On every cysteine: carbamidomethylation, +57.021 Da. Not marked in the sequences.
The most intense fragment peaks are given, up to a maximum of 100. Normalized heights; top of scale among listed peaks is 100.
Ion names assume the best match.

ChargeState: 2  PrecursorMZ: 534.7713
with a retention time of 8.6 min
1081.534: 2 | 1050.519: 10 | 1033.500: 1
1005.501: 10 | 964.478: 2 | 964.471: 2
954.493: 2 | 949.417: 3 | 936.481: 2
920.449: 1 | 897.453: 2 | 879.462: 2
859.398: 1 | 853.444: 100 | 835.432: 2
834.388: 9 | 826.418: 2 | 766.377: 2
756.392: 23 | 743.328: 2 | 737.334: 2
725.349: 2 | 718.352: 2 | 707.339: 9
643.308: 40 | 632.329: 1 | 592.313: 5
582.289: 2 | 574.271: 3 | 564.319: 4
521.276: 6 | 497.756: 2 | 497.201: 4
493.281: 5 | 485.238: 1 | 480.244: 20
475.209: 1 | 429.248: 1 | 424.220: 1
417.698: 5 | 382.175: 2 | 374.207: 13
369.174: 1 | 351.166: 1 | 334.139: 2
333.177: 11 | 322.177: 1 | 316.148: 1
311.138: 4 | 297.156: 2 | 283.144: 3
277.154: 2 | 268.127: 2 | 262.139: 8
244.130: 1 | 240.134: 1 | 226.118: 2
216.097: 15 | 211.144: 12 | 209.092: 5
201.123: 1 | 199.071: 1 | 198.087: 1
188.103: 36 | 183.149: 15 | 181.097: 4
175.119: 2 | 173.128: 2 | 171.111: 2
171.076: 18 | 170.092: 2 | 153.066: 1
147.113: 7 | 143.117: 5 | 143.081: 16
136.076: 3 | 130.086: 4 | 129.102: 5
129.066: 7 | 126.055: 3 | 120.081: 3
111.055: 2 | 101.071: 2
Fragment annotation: 147.113 = y1 | 262.139 = y2 | 333.177 = y3 | 480.244 = y4 | 643.308 = y5 | 756.392 = y6 | 853.444 = y7 | 954.493 = y8 | 216.097 = b2 | 129.102 = y1-H2O | 130.086 = y1-NH3 | 244.130 = y2-H2O | 316.148 = y3-NH3 | 835.432 = y7-H2O | 936.481 = y8-H2O | 198.087 = b2-H2O | 199.071 = b2-NH3 | 718.352 = b6-H2O | 188.103 = a2 | 183.149 = internal PL-CO | 211.144 = internal PL | 277.154 = internal LY | 283.144 = internal YF-CO | 311.138 = internal YF | 334.139 = internal FAD | 374.207 = internal PLY | 382.175 = internal YFA | 424.220 = internal LYF | 497.201 = internal YFAD | 521.276 = internal PLYF | 592.313 = internal PLYFA | 707.339 = internal PLYFAD | 120.081 = immonium F | 136.076 = immonium Y
Suggested sequence: NTPLYFADK (confident)
Elemental formula: C50H73N11O15
Matched intensity: 69%
Order taken from the database: none

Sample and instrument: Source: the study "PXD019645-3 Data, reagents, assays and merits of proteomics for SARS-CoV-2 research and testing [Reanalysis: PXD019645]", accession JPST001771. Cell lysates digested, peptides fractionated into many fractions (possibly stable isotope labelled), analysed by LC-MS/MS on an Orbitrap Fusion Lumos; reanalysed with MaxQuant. Recorded for this sample: material: cells. Proteins were subjected to digestion with trypsin. Instrument of acquisition: Orbitrap Fusion Lumos.